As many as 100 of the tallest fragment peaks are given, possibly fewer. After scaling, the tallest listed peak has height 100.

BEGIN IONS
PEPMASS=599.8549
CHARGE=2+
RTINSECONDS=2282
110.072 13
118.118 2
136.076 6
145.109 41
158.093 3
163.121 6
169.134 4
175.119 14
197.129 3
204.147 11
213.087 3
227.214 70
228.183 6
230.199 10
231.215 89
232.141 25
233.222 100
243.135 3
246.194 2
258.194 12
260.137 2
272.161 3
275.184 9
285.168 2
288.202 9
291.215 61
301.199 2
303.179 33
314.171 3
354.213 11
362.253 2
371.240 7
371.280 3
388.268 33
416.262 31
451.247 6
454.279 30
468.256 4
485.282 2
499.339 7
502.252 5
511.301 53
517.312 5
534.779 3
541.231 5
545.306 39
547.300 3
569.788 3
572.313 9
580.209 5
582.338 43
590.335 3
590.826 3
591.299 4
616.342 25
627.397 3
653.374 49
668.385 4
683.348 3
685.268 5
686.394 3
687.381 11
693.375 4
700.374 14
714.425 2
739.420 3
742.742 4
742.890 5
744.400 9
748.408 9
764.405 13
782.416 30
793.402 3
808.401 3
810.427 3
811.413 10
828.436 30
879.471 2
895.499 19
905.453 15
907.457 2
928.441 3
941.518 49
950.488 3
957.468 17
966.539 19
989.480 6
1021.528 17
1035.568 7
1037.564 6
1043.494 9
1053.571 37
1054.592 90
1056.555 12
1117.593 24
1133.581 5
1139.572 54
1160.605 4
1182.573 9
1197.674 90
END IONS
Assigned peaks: 145.109 is intact tag, 158.093 is y_1-NH3, 175.119 is y_1, 230.199 is a_1, 258.194 is b_1, 354.213 is y_3-NH3, 371.240 is y_3, 371.280 is b_2, 468.256 is y_4-NH3, 485.282 is y_4, 499.339 is b_3, 572.313 is y_5, 627.397 is b_4, 683.348 is y_6-NH3, 700.374 is y_6, 714.425 is b_5, 810.427 is y_7-H2O, 811.413 is y_7-NH3, 828.436 is y_7, 941.518 is y_8
Leading candidate: [+144.1021]-LLQQSNPVR
How sure: 90%
Formula: C49[13C]3H91N16[15N]O15 | Calculated monoisotopic mass: 1197.6952 Da | Taxon: Neisseria gonorrhoeae | Observed mass: 1197.695 Da
Probably mixed in: [+144.1021]-SALEAAGYK[+144.1021] (2+, m/z 599.34): 291.215 is y_1, 303.179 is b_2, 416.262 is b_3, 454.279 is y_2, 511.301 is y_3, 545.306 is b_4, 582.338 is y_4, 616.342 is b_5, 653.374 is y_5, 687.381 is b_6, 744.400 is b_7, 782.416 is y_6, 895.499 is y_7, 966.539 is y_8

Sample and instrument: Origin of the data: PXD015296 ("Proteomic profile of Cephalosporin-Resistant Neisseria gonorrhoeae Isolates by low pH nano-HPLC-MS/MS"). The specimen is from Neisseria gonorrhoeae. Conditions of this sample: material: cells; medium: GC agar; time: 20 h growth; extract: whole-cell lysate, tryptic peptides; itraq channels: reference strain ATCC 49226 (114) and three cephalosporin-resistant clinical isolates (115, 116, 117). Digestion protease: trypsin. Measurements were performed with Q Exactive as the instrument.